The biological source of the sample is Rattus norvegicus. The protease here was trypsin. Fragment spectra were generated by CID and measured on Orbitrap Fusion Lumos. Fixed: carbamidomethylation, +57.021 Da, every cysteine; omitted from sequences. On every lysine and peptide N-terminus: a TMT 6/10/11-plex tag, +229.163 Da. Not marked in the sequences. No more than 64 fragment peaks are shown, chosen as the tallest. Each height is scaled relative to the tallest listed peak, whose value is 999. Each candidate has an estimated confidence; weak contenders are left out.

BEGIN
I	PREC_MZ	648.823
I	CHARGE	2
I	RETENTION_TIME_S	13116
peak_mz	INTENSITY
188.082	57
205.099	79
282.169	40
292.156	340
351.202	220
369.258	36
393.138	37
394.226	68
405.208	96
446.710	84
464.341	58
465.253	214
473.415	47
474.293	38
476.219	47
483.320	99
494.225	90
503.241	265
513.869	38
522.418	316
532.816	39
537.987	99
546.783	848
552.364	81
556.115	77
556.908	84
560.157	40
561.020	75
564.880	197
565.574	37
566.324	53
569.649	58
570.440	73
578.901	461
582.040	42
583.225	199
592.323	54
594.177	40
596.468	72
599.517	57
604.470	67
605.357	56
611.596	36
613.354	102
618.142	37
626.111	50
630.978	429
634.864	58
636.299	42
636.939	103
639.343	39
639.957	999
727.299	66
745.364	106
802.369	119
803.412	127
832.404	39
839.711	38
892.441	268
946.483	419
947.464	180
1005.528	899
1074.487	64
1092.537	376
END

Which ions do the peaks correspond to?
y1 (205.099) | y3 (405.208) | b5 (745.364) | b6 (892.441) | b7 (1005.528) | b8 (1092.537)

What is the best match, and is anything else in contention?
DNTANFLSW
P(correct): 98%

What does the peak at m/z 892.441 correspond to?
The peak at m/z 892.441 comes from b6, that is, the first 6 residues (DNTANF), charge 1+.

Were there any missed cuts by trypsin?
No site was missed.

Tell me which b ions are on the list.
b5, b6, b7 and b8.

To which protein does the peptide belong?
Similar to growth arrest-specific protein 2-mouse (Predicted), isoform CRA_b (Gas2, A6JBH5), residues 112 to 120.